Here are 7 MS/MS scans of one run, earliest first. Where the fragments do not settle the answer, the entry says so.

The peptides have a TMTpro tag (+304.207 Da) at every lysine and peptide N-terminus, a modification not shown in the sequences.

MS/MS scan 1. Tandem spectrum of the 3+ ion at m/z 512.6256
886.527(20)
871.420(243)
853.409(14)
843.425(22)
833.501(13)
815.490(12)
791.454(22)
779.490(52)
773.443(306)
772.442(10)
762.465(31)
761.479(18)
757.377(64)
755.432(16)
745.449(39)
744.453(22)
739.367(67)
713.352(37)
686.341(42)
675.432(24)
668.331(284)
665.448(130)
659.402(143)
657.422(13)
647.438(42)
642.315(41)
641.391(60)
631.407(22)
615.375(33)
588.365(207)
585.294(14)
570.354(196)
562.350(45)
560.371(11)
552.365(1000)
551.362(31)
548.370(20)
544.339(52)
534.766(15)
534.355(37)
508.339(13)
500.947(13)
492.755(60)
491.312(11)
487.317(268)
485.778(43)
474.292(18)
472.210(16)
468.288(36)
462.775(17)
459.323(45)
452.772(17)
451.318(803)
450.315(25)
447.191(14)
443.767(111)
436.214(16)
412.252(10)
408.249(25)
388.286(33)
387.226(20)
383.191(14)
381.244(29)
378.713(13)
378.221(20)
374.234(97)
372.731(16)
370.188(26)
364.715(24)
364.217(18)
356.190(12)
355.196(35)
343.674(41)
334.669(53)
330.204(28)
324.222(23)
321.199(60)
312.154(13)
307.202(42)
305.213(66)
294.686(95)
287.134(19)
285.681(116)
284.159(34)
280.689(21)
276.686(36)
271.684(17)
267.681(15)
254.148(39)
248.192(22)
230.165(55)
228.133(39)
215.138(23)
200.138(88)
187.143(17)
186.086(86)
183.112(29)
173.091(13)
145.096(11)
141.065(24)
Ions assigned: y1 +K = 451.318; y2 +T = 552.365; y2²⁺ = 276.686; y3 +L = 665.448; y4 +N = 779.490; b1 +S[Phospho] = 472.210; b2 +I = 585.294; b3 +T = 686.341; b4 +A = 757.377; b5 +N = 871.420; y2-H2O = 534.355; y2-H2O²⁺ = 267.681; y3-H2O = 647.438; y3-H2O²⁺ = 324.222; y4-H2O = 761.479; y4-NH3 = 762.465; y4-H2O²⁺ = 381.244; y5-NH3 = 833.501; b2-H3PO4 = 487.317; b3-H3PO4 = 588.365; b3-H2O = 668.331; b4-H3PO4 = 659.402; b4-H2O = 739.367; b5-H3PO4 = 773.443; b5-H2O = 853.409; b6-H3PO4 = 886.527; a5 = 843.425; internal-TA-CO = 145.096; internal-TA = 173.091; internal-AN = 186.086; internal-IT-CO = 187.143; internal-NL-CO = 200.138; internal-IT = 215.138; internal-NL = 228.133; internal-TAN = 287.134; cleaved tag = 305.213
Peptide: S[Phospho]ITANLTK, very strong, 99%
Error: -4.4 ppm
Backbone bonds with an ion: 7 of 7
Residues whose order the peaks leave open: none

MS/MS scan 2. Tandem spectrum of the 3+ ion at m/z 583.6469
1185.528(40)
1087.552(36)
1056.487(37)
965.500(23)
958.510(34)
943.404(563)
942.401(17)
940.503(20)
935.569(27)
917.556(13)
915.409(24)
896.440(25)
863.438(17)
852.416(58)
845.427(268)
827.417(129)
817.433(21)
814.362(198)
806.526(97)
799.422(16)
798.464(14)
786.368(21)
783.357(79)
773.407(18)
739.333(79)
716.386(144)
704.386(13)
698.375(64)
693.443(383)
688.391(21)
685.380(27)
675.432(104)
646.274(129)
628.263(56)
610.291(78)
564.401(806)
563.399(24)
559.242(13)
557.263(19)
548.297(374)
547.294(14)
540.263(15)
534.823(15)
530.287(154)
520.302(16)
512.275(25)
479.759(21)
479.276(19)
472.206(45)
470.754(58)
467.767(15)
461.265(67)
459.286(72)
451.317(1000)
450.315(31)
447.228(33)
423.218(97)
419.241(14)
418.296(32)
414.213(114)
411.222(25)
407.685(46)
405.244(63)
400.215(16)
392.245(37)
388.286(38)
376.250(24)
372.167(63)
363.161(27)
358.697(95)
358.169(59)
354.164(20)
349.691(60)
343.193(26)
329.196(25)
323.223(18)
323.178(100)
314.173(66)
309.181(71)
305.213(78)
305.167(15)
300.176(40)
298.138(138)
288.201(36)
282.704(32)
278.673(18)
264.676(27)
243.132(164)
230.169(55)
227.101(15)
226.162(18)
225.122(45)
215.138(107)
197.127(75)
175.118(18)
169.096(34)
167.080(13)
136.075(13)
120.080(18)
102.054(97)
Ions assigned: y1 +K = 451.317; y1²⁺ = 226.162; y2 +L = 564.401; y2²⁺ = 282.704; y3 +E = 693.443; y4 +L = 806.526; y5 +E = 935.569; b1 +S = 392.245; b2 +S = 479.276; b3 +S[Phospho] = 646.274; b5 +PA = 814.362; b6 +E = 943.404; b7 +L = 1056.487; b8 +E = 1185.528; y3-H2O = 675.432; y5-H2O = 917.556; y5-H2O²⁺ = 459.286; b2-H2O = 461.265; b3-H3PO4 = 548.297; b3-H2O = 628.263; b5-H3PO4 = 716.386; b6-H3PO4 = 845.427; b7-H3PO4 = 958.510; b8-H3PO4 = 1087.552; a5 = 786.368; a6 = 915.409; internal-PA = 169.096; internal-EL-CO = 215.138; internal-EL-H2O = 225.122; internal-EL = 243.132; internal-PAE = 298.138; internal-PAEL = 411.222; internal-PAELE = 540.263; imm. E = 102.054; cleaved tag = 305.213
Peptide: SSS[Phospho]PAELELK, moderate, 65%; SS[Phospho]SPAELELK, very weak, 30%

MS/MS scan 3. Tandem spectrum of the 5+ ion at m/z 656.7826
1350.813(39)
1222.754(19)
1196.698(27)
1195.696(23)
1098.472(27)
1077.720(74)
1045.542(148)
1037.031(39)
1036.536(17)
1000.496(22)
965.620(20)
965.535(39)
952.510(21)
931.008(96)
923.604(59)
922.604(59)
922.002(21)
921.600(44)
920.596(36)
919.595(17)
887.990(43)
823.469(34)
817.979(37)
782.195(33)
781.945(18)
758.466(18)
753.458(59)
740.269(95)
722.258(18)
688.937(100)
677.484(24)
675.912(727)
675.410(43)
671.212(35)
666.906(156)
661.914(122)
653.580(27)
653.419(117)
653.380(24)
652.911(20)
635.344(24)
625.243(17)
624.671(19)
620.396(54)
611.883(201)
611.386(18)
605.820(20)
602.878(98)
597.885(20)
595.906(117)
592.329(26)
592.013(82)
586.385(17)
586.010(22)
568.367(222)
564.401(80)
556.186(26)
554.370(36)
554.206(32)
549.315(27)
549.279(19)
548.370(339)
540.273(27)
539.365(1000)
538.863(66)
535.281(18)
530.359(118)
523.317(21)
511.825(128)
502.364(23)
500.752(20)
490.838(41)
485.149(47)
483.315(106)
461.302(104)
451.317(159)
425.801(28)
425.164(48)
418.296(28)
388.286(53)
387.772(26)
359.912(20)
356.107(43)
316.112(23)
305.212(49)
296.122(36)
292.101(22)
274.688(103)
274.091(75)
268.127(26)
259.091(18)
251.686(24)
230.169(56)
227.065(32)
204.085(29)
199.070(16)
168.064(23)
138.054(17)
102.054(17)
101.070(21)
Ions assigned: y1 +K = 451.317; y2 +P = 548.370; y2²⁺ = 274.688; y3²⁺ +K = 490.838; y4 +P = 1077.720; y4²⁺ = 539.365; y4³⁺ = 359.912; y5²⁺ +I = 595.906; y6²⁺ +D = 653.419; y7²⁺ +A = 688.937; y8²⁺ +E = 753.458; y9²⁺ +E = 817.979; b1 +L = 418.296; b2²⁺ +K = 425.801; b6²⁺ = 602.878; b7²⁺ +Q = 666.906; b10²⁺ +PSE = 823.469; b11²⁺ +E = 887.990; b12²⁺ +E = 952.510; b14²⁺ +AD = 1045.542; y2-H2O = 530.359; y12-H2O²⁺ = 965.535; b14-H2O²⁺ = 1036.536; b14-NH3²⁺ = 1037.031; parent-NH3⁵⁺ = 653.380; internal-EE = 259.091; internal-N[Ammonia-loss]GL = 268.127; internal-EAD = 316.112; internal-DIPK = 758.466; imm. Q = 101.070; imm. E = 102.054; cleaved tag = 305.212; parent-NH3⁵⁺ iso1 = 653.580
Peptide: LKN[Ammonia-loss]GLSQPSEEEADIPKPK, moderate, 65%

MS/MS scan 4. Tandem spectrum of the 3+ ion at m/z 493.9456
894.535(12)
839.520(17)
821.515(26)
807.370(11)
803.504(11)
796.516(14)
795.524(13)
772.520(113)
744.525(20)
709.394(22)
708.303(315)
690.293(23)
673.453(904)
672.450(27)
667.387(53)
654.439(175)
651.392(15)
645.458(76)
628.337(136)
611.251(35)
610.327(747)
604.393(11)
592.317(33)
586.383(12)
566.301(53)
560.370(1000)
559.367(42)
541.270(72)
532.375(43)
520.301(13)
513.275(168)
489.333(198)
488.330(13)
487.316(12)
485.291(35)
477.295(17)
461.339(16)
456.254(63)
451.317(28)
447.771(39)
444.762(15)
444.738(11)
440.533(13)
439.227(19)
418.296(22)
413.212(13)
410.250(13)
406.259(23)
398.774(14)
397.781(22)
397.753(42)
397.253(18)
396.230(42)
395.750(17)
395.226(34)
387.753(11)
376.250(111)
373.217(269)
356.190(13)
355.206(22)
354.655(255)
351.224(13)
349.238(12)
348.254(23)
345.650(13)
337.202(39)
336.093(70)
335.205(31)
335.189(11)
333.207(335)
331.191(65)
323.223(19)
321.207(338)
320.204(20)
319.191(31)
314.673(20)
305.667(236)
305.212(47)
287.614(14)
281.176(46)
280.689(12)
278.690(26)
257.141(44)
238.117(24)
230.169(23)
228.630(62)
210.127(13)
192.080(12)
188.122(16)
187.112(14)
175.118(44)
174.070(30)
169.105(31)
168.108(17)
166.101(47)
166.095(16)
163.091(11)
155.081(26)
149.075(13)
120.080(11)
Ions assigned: y1 +R = 175.118; y3 +PT = 373.217; y3²⁺ = 187.112; y5 +GT[Phospho] = 611.251; y6 +P = 708.303; y6²⁺ = 354.655; y7 +V = 807.370; b1 +A = 376.250; b2 +L = 489.333; b3 +A = 560.370; b4 +L = 673.453; b5 +V = 772.520; y3-H2O = 355.206; y3-NH3 = 356.190; y4-H3PO4 = 456.254; y4-H3PO4²⁺ = 228.630; y5-H3PO4 = 513.275; y5-H3PO4²⁺ = 257.141; y6-H3PO4 = 610.327; y6-H2O = 690.293; y6-H3PO4²⁺ = 305.667; y6-H2O²⁺ = 345.650; y7-H3PO4 = 709.394; a1 = 348.254; a2 = 461.339; a3 = 532.375; a4 = 645.458; a5 = 744.525; internal-PG = 155.081; internal-PGT[Phospho] = 336.093; cleaved tag = 305.212
Peptide: ALALVPGT[Phospho]PTR, very strong, 99%
Error: -2.2 ppm
Backbone bonds with an ion: 8 of 10
Residues whose order the peaks leave open: G7-T8, P9-T10

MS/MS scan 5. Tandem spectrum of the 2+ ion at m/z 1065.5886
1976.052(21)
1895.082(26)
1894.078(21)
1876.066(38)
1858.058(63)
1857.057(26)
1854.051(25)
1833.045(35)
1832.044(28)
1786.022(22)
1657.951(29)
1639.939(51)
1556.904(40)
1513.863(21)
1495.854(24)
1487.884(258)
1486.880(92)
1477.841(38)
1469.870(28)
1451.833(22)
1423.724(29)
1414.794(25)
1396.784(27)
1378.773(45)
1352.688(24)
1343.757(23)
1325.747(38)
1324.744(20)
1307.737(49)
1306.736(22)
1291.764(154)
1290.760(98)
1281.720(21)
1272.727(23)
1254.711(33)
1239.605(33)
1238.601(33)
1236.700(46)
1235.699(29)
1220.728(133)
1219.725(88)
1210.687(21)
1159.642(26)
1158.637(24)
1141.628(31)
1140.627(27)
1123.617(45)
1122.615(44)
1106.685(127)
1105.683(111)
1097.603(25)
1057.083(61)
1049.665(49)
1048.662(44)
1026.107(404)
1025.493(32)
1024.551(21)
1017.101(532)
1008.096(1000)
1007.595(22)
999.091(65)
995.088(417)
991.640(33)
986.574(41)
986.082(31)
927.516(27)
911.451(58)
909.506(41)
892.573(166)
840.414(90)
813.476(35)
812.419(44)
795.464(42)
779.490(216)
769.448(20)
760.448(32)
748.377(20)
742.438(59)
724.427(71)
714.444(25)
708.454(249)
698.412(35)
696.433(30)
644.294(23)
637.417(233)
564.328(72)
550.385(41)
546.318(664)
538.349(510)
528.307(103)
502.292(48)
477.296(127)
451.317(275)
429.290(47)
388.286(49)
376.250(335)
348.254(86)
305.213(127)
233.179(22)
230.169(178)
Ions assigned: y1 +K = 451.317; y2 +S = 538.349; y3 +V = 637.417; y4 +A = 708.454; y5 +A = 779.490; y6 +L = 892.573; y7 +V = 991.640; y8 +G = 1048.662; y9 +G = 1105.683; y10 +N = 1219.725; y11 +A = 1290.760; y13 +PV = 1486.880; b1 +A = 376.250; b2 +T = 477.296; b3 +S[Phospho] = 644.294; b5 +PV = 840.414; b6 +A = 911.451; b7 +N = 1025.493; b10 +GGV = 1238.601; b3-H3PO4 = 546.318; b5-H3PO4 = 742.438; b6-H3PO4 = 813.476; b7-H3PO4 = 927.516; b10-H3PO4 = 1140.627; b12-H3PO4 = 1324.744; a1 = 348.254; a5 = 812.419; parent-NH3²⁺ = 1057.083; cleaved tag = 305.213; y8 iso1 = 1049.665; y9 iso1 = 1106.685; b10-H3PO4 iso1 = 1141.628; b10 iso1 = 1239.605; y11 iso1 = 1291.764
Peptide: ATS[Phospho]PVANGGVLAAVSK, very strong, 99%
Error: -5.5 ppm
Backbone bonds with an ion: 14 of 15
Residues whose order the peaks leave open: P4-V5

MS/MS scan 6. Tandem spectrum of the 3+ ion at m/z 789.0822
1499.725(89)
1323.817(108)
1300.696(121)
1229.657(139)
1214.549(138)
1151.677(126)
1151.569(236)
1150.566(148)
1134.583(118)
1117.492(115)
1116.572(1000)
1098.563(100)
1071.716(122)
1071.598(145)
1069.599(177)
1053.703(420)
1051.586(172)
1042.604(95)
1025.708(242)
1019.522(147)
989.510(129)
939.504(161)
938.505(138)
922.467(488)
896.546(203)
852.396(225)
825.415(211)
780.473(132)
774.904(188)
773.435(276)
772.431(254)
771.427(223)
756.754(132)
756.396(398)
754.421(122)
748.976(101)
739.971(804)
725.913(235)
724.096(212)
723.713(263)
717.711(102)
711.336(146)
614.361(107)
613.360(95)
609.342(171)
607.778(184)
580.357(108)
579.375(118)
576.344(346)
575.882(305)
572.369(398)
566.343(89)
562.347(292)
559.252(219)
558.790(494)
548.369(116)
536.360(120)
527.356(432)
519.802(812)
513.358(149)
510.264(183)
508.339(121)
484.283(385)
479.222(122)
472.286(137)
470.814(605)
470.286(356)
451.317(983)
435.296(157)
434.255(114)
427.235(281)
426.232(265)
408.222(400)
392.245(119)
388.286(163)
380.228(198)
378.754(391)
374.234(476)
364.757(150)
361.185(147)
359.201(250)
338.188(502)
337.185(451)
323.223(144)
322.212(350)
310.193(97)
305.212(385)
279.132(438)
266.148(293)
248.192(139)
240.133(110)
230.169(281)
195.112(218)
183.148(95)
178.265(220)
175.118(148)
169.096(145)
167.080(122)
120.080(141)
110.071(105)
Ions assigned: y1 +R = 175.118; y7 = 756.396; y10 +PPS[Phospho] = 1117.492; y10²⁺ = 559.252; y11 +P = 1214.549; y11²⁺ = 607.778; b5²⁺ = 484.283; b6²⁺ +A = 519.802; b7 +L = 1151.677; b7²⁺ = 576.344; y8-H3PO4 = 825.415; y9-H3PO4 = 922.467; y10-H3PO4 = 1019.522; y10-H3PO4²⁺ = 510.264; y11-H3PO4 = 1116.572; y11-H3PO4²⁺ = 558.790; y12-H3PO4 = 1229.657; y13-H3PO4 = 1300.696; b3-H3PO4²⁺ = 322.212; b4-H3PO4²⁺ = 378.754; b5-H3PO4²⁺ = 435.296; b6-H3PO4²⁺ = 470.814; b7-H3PO4 = 1053.703; b7-H3PO4²⁺ = 527.356; b8-H3PO4²⁺ = 575.882; cleaved tag = 305.212
Peptide: RLS[Phospho]LLALPPPS[Phospho]PTTQGPR, strong, 95%
Error: -1.9 ppm
Backbone bonds with an ion: 6 of 17
Residues whose order the peaks leave open: R1-L5, P9-S11, P12-P17

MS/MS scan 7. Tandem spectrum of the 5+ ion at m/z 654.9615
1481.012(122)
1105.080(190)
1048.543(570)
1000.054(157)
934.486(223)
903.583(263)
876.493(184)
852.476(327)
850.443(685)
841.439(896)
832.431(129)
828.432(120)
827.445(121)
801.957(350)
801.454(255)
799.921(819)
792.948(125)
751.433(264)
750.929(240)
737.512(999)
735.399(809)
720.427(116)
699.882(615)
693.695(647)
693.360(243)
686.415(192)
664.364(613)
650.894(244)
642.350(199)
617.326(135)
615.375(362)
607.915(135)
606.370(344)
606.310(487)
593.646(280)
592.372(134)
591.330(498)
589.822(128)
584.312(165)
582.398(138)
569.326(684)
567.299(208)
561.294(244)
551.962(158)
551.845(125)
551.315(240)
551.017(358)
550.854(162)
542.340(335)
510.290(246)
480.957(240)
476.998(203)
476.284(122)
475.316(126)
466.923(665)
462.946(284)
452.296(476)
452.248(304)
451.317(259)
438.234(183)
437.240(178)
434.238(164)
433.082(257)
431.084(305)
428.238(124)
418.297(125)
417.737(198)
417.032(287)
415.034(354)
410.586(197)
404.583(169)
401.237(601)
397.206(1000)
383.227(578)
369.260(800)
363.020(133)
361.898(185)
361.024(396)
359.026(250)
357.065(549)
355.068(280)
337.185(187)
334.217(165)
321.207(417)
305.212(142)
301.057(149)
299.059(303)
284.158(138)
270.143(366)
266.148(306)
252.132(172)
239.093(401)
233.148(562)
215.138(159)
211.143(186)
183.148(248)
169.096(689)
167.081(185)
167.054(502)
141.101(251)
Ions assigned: y2 +TL = 233.148; y4 +PA = 401.237; y6 +PA = 569.326; y9 +PSV = 852.476; b1 +K = 737.512; b1²⁺ = 369.260; b6²⁺ = 664.364; b7²⁺ +A = 699.882; b8²⁺ +A = 735.399; b9²⁺ +E = 799.921; b10²⁺ +T = 850.443; b12²⁺ +PA = 934.486; b14²⁺ +LD = 1048.543; b15²⁺ +L = 1105.080; y2-H2O = 215.138; y4-H2O = 383.227; y6-H2O = 551.315; b3-H3PO4 = 903.583; b3-H3PO4²⁺ = 452.296; b5-H2O²⁺ = 591.330; b6-H3PO4²⁺ = 615.375; b7-H3PO4²⁺ = 650.894; b8-H3PO4²⁺ = 686.415; b9-H3PO4²⁺ = 750.929; b10-H3PO4²⁺ = 801.454; b10-H2O²⁺ = 841.439; internal-PA-CO = 141.101; internal-PA = 169.096; internal-LP-CO = 183.148; internal-LP = 211.143; internal-TPA-H2O = 252.132; internal-PAP = 266.148; internal-TPA = 270.143; internal-PSV = 284.158; internal-PAPA = 337.185; internal-PALD = 397.206; internal-PAPAT = 438.234; internal-PSVPA = 452.248; internal-PALDL = 510.290; cleaved tag = 305.212; b9-H3PO4²⁺ iso1 = 751.433; b10-H3PO4²⁺ iso1 = 801.957
Peptide: KPS[Phospho]PTQAAETPALDLPLPSVPAPATL, very strong, 99%
Error: -3.0 ppm
Backbone bonds with an ion: 13 of 25
Residues whose order the peaks leave open: P2-Q6, P11-A12, L13-D14, P16-L17, P18-V20, P21-A22, P23-A24, T25-L26

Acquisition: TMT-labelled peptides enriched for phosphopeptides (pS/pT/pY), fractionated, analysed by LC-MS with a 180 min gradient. Recorded for this sample: fraction: 5. Digestion protease: trypsin. Fragmentation | HCD.